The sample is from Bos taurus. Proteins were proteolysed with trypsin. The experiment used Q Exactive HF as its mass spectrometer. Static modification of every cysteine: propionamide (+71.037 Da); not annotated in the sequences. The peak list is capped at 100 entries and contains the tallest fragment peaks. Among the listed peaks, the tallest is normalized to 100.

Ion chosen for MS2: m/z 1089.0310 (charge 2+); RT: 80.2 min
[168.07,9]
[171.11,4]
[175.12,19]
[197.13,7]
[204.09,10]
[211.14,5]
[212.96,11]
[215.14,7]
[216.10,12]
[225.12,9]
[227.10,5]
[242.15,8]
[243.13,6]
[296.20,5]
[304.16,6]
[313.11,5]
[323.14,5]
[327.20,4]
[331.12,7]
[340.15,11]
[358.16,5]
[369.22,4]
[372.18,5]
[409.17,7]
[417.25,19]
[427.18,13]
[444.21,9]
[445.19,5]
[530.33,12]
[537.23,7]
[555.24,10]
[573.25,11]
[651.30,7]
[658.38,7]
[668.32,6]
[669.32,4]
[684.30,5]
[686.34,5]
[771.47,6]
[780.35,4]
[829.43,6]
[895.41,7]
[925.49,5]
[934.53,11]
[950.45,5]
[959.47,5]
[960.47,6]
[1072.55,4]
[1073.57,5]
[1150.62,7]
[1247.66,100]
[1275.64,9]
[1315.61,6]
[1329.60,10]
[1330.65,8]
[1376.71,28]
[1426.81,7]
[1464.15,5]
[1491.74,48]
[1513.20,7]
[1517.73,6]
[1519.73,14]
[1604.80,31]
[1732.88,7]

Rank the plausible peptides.
#1 ELDSQLDEPSEYIQILER [secure, 99%]

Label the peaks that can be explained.
y1 at 175.12; y2 at 304.16; y3 at 417.25; y4 at 530.33; y5 at 658.38; y6 at 771.47; y7 at 934.53; y9 at 1150.62; y10 at 1247.66; y11 at 1376.71; y12 at 1491.74; y13 at 1604.80; y14 at 1732.88; b2 at 243.13; b3 at 358.16; b4 at 445.19; b5 at 573.25; b6 at 686.34; y16-NH3++ at 959.47; b2-H2O at 225.12; b3-H2O at 340.15; b4-H2O at 427.18; b5-H2O at 555.24; b6-H2O at 668.32; b6-NH3 at 669.32; a2 at 215.14; internal SQ at 216.10; internal EP at 227.10; internal QL at 242.15; internal LDSQ at 444.21

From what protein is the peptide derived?
Nuclear pore complex protein Nup98-Nup96 (NUP98, E1BCV4), residues 1267 to 1284.

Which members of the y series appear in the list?
y1, y2, y3, y4, y5, y6, y7, y9, y10, y11, y12, y13 and y14.

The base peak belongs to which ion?
The peak at m/z 1247.66 comes from y10, that is, the last 10 residues (PSEYIQILER), charge 1+.

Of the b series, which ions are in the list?
b2, b3, b4, b5 and b6.